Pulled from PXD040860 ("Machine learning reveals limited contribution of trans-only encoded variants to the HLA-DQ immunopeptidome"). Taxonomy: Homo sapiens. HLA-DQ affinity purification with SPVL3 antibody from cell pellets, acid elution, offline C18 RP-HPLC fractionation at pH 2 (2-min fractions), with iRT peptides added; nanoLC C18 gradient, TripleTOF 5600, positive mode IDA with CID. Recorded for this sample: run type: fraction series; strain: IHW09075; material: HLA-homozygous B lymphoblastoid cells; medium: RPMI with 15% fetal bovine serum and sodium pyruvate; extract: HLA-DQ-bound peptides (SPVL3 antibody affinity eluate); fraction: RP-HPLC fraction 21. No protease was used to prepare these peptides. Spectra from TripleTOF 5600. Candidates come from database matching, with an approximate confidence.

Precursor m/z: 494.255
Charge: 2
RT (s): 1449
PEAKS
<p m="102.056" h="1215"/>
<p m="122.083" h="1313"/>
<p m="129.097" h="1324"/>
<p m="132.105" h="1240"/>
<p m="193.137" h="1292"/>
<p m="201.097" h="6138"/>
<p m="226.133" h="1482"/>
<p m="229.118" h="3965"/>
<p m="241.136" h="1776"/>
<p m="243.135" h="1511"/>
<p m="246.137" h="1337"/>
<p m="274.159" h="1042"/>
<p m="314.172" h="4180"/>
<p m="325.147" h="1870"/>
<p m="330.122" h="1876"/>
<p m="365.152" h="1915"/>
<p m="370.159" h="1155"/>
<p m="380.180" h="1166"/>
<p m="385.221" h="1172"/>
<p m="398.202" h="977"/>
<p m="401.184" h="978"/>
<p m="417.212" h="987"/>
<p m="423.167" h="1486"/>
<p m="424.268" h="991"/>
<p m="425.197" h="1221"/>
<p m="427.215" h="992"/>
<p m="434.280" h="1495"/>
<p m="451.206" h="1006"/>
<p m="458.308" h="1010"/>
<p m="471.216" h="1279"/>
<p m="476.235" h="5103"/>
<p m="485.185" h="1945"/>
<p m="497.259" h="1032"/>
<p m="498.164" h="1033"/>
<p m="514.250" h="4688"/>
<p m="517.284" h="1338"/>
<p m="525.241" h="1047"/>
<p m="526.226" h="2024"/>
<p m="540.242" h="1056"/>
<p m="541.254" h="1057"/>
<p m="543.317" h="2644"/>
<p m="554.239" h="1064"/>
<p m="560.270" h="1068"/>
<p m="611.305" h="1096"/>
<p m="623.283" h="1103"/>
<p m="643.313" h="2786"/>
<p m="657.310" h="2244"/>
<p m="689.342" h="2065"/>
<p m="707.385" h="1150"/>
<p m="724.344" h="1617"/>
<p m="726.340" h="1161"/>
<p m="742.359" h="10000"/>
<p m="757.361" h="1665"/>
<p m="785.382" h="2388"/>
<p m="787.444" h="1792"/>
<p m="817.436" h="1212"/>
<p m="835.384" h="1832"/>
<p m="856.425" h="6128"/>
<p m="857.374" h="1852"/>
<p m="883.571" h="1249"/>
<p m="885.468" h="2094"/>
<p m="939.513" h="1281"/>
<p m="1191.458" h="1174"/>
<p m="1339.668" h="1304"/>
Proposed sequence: AELAEEVNL
Estimated confidence: confident
Modifications: none
Chemical formula: C42H70N10O17
Monoisotopic mass: 986.4920 Da
Backbone bonds with an ion: 7 of 8
From protein: T-complex protein 1 subunit delta (CCT4, P50991)
Position in protein: 359-367
Species: Homo sapiens
Observed mass: 986.495 Da
Stretches of unproven order: A1-E2
Peak annotations: 102.056 [Imm-E], 132.105 [y1], 201.097 [b2], 229.118 [y2-17], 246.137 [y2], 314.172 [b3], 385.221 [b4], 514.250 [b5], 643.313 [b6], 657.310 [y6-17], 724.344 [b7-18], 742.359 [b7], 787.444 [y7], 856.425 [b8]